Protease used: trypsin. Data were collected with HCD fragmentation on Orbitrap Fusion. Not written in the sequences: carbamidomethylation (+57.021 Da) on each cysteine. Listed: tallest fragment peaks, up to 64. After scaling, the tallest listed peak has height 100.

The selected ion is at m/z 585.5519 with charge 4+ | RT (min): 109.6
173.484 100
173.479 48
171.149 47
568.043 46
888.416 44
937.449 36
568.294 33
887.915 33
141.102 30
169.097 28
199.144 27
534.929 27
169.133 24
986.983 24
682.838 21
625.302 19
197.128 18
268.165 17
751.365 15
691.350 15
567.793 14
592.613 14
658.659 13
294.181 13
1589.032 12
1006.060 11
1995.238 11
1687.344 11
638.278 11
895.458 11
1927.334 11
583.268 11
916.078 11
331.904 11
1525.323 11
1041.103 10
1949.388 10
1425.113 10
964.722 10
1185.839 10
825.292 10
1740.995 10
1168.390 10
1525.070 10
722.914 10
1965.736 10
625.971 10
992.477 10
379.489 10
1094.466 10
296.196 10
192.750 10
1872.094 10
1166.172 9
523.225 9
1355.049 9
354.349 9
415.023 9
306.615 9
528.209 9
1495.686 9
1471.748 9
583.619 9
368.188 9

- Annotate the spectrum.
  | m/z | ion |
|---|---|
| 141.102 | a2 |
| 169.097 | b2 |
| 268.165 | b3 |
| 294.181 | y2 |
| 296.196 | int(PVV) |
| 534.929 | y13+++ |
| 567.793 | y20++++ |
| 625.302 | y16+++ |
| 682.838 | y11++ |
| 691.350 | y18+++ |
| 751.365 | y12++ |
| 887.915 | y15++ |
| 888.416 | y15++ 13C |
| 895.458 | y7 |
| 937.449 | y16++ |
| 986.983 | y17++ |

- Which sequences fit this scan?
  APVVVVGDTHGQFHDLMEIFK, 99%